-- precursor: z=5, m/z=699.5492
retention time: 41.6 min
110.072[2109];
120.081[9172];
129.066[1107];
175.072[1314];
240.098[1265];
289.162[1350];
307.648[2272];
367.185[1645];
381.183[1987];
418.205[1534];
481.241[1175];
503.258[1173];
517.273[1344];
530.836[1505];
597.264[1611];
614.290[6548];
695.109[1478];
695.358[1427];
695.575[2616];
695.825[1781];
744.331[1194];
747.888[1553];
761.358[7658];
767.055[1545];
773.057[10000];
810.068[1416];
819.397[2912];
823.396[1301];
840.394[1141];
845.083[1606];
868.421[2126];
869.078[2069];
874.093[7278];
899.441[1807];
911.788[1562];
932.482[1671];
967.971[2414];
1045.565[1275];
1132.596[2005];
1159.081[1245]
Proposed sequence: KDQNQFISSEPTALHSSEPQHSLINSTVENR
Confidence in the match: high
Chemical formula: C147H233N45O54 | Precursor mass error: +6.5 ppm | Explained intensity: 76% | Bond coverage: 15 of 30 | Protein's organism: Homo sapiens
Assigned peaks:
| m/z | ion |
|---|---|
| 289.162 | y2+ |
| 418.205 | y3+ |
| 517.273 | y4+ |
| 819.397 | y7+ |
| 932.482 | y8+ |
| 1045.565 | y9+ |
| 1132.596 | y10+ |
| 747.888 | y13++ |
| 899.441 | y16++ |
| 967.971 | y17++ |
| 1159.081 | y21++ |
| 773.057 | y21+++ |
| 845.083 | y23+++ |
| 874.093 | y24+++ |
| 911.788 | y25+++ |
| 614.290 | b5+ |
| 307.648 | b5++ |
| 761.358 | b6+ |
| 381.183 | b6++ |
| 481.241 | b8++ |
| 597.264 | b5-NH3+ |
| 744.331 | b6-NH3+ |
| 175.072 | int(SS) |
| 110.072 | imm H |
| 120.081 | imm F |

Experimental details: The sample originates from Homo sapiens. Sample conditions: strain: U2OS; material: cells; method: Q Exactive HF; fraction: F4. Proteins were subjected to digestion with trypsin. The peptide ions were fragmented by HCD.